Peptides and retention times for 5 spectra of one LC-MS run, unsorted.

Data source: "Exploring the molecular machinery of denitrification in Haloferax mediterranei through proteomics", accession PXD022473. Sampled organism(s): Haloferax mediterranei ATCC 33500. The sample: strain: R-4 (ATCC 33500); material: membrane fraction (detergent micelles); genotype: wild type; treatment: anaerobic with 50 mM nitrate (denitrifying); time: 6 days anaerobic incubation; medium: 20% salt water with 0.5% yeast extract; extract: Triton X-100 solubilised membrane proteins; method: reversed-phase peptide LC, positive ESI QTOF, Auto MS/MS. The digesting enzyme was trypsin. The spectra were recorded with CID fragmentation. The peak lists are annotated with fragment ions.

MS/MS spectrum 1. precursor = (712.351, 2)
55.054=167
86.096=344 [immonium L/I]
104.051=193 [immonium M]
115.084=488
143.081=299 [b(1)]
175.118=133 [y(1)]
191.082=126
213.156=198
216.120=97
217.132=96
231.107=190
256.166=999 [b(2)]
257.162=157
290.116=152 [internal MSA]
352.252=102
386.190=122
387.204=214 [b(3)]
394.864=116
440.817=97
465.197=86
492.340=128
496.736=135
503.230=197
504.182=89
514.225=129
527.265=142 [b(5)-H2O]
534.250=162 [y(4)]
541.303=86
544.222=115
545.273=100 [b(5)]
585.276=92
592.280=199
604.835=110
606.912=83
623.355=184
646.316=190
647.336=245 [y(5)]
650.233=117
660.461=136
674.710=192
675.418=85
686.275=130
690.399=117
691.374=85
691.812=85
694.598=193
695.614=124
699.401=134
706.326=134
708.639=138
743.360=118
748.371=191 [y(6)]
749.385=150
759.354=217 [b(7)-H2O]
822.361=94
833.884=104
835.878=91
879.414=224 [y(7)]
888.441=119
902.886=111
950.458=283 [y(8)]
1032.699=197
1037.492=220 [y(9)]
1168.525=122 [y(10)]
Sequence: [Carbamyl]-VIMSAMTITEER [0.90]
Recorded at 97.6 min

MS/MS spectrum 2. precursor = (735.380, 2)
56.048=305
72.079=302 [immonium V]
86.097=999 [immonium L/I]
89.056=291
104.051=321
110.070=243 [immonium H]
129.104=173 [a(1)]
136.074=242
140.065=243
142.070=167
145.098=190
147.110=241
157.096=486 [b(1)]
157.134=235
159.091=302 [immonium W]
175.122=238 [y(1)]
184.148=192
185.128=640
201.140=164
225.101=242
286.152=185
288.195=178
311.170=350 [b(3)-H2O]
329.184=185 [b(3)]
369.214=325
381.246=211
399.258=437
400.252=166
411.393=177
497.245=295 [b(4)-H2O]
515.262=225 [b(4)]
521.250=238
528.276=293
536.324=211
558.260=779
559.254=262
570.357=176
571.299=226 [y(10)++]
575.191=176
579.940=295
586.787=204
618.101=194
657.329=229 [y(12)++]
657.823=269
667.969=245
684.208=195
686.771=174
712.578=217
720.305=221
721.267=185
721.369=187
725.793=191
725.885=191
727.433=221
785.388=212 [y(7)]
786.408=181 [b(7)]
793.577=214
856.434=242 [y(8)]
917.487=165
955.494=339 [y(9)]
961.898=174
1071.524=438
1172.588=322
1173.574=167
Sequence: [Carbamyl]-LATWVATGDLSHR [0.85]
Recorded at 82.0 min

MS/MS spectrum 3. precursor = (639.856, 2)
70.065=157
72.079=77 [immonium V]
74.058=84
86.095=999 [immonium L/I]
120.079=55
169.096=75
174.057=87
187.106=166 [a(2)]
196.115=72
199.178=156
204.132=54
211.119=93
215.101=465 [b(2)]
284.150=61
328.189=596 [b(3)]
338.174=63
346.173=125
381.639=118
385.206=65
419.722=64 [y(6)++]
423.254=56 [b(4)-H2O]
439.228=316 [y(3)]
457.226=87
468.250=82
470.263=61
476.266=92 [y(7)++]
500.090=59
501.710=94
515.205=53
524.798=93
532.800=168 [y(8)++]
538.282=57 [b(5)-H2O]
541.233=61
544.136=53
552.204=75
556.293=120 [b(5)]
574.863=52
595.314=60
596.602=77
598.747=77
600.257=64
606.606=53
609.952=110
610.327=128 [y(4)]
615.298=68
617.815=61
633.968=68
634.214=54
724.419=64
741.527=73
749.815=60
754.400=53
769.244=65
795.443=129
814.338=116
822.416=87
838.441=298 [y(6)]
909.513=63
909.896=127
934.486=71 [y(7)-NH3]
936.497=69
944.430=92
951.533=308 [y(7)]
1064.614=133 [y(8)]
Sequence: DVILDLK[Carbamyl]TYR [0.85]
Recorded at 73.5 min

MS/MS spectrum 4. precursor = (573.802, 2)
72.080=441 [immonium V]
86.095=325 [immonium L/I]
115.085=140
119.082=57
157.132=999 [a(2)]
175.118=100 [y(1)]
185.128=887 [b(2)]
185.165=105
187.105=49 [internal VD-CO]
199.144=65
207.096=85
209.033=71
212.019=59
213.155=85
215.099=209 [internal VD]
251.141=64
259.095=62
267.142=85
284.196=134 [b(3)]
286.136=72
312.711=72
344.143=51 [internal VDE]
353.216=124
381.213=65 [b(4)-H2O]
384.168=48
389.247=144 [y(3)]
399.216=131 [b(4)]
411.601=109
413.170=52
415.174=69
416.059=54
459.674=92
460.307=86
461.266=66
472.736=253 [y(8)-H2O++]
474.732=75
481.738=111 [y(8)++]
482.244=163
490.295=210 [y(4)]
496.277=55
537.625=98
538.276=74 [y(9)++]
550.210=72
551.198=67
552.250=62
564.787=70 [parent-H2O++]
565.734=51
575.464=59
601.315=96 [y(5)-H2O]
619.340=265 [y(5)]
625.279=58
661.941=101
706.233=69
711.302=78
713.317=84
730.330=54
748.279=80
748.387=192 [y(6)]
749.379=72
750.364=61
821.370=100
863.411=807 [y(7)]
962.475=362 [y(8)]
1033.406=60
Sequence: ALVDEETTLR [0.99]
Recorded at 42.9 min

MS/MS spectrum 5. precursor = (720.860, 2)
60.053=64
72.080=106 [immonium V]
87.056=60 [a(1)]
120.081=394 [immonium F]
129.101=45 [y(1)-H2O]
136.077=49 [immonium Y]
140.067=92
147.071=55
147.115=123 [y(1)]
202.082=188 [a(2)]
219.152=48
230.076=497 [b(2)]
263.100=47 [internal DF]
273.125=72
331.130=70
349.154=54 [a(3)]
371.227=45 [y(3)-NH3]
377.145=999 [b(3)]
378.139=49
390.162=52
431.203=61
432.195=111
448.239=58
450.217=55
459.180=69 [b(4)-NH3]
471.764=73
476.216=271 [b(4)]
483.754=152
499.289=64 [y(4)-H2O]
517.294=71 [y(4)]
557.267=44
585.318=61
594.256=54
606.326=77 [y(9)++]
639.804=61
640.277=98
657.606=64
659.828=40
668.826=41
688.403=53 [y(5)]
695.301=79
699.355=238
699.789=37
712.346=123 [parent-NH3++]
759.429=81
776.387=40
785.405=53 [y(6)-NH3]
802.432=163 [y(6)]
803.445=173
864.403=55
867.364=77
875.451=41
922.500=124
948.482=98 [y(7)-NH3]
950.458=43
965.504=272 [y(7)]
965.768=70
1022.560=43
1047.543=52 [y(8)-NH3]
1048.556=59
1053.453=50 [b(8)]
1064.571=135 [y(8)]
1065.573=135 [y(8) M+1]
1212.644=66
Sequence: NDFVYNK[Carbamyl]EQLK [0.90]
Recorded at 49.2 min